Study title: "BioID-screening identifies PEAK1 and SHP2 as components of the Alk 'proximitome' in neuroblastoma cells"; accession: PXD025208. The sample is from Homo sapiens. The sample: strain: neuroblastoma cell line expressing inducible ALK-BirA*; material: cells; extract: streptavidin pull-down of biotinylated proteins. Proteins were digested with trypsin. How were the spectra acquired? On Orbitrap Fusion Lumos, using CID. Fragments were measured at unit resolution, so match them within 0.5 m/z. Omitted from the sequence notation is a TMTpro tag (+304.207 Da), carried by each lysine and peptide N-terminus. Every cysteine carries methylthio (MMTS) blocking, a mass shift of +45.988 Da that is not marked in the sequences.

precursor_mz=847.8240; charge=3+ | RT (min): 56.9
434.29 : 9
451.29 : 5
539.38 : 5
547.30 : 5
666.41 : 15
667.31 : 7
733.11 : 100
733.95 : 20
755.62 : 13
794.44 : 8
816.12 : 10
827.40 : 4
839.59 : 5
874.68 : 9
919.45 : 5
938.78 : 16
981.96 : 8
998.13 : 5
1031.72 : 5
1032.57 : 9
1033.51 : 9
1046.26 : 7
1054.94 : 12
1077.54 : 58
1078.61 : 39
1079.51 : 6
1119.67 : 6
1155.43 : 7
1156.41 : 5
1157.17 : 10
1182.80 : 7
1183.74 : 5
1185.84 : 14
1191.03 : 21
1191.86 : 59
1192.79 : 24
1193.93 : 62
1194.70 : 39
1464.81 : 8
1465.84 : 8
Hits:
1. ELGSGGNIKPWQSQK | 99%
Mods: only the fixed ones
Molecular formula: C95[13C]21H188N24[15N]6O32
Calculated monoisotopic mass: 2540.4533 Da
Intensity explained: 52%
Cleavages seen: 9 of 14
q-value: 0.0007
Source protein: Protein TANC2 (TANC2, Q9HCD6)
Location: 204-218
Protein's organism: Homo sapiens
Observed mass: 2540.450 Da
Residues the ladder does not order: G3-N7, P10-W11
Explained peaks: y_1 = 451.29; y_3 = 666.41; y_4 = 794.44; y_6 = 1077.54; y_6++ = 539.38; y_7++ = 755.62; y_13++ = 998.13; y_14++ = 1054.94; b_2 = 547.30; b_7 = 919.45; b_8 = 1032.57; b_9 = 1464.81; b_9++ = 733.11; b_11++ = 874.68; b_12++ = 938.78; b_13++ = 981.96; b_1 or y_1-NH3 = 434.29; y_3 iso1 = 667.31; y_6 iso1 = 1078.61; b_9 iso1 = 1465.84